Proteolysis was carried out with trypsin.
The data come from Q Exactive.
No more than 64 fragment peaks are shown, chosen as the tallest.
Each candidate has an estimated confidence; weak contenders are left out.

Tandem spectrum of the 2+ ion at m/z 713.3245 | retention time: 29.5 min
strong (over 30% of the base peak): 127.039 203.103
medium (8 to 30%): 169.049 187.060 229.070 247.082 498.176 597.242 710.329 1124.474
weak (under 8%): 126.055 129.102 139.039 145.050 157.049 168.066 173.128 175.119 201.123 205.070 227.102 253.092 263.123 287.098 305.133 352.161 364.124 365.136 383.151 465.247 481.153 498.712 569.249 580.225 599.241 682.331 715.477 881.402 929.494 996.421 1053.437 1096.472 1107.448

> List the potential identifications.
1. NMHDVIGNDGAVPS: 99%

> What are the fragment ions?
203.10: y2, 383.15: b3, 498.18: b4, 597.24: b5, 710.33: b6, 881.40: b8, 996.42: b9, 498.71: b9++, 1053.44: b10, 1124.47: b11, 365.14: b3-H2O, 481.15: b4-NH3, 580.23: b5-NH3, 1107.45: b11-NH3, 569.25: a5, 682.33: a6, 253.09: internal HD, 287.10: internal GND, 352.16: internal HDV, 465.25: internal HDVI

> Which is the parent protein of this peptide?
Thioredoxin reductase, putative (AFUA_5G03540, Q4WEM5, Aspergillus fumigatus), residues 67 to 80.

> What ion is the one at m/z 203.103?
The signal at m/z 203.103 corresponds to y2, namely the last 2 residues (PS), charge 1+.

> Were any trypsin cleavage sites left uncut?
No, none.